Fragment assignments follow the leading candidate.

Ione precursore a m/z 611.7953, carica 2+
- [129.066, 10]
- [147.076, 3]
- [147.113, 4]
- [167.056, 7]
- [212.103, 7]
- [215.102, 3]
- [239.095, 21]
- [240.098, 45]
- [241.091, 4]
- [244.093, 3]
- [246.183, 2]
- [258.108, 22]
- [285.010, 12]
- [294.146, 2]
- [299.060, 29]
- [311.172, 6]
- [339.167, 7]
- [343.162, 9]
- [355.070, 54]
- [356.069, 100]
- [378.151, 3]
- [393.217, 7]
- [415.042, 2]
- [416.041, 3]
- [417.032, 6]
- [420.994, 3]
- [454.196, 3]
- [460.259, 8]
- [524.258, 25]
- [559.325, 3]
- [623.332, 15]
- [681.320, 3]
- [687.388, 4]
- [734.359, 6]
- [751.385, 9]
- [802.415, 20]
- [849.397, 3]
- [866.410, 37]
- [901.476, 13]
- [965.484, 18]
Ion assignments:
147.113: y1
240.098: b2-H2O
246.183: y2
258.108: b2
339.167: b3-H2O
343.162: internal QVD
378.151: internal VMM[Oxidation]
393.217: y3
454.196: b4-H2O
460.259: y4-CH4SO
524.258: y4
559.325: y5-CH4SO
623.332: y5
681.320: b6-H2O
687.388: y6-CH4SO
734.359: y6-NH3
751.385: y6
802.415: y7-CH4SO
849.397: y7-NH3
866.410: y7
965.484: y8
Match: EQVDQVMM[Oxidation]VK
Est. probability: 98%
Modified residues: oxidation on M8; Intensity explained: 47%; Backbone bonds with an ion: 8 of 9; Protein: Lon protease homolog, mitochondrial (LOC113493795, A0A7E5VH18)

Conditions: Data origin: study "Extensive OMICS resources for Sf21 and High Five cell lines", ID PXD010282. Organisms in this study: Spodoptera frugiperda and Trichoplusia ni. Protein digestion was performed with trypsin. These are deconvoluted peaks, so an ion of higher charge, the precursor included, can appear at its 1+ m/z.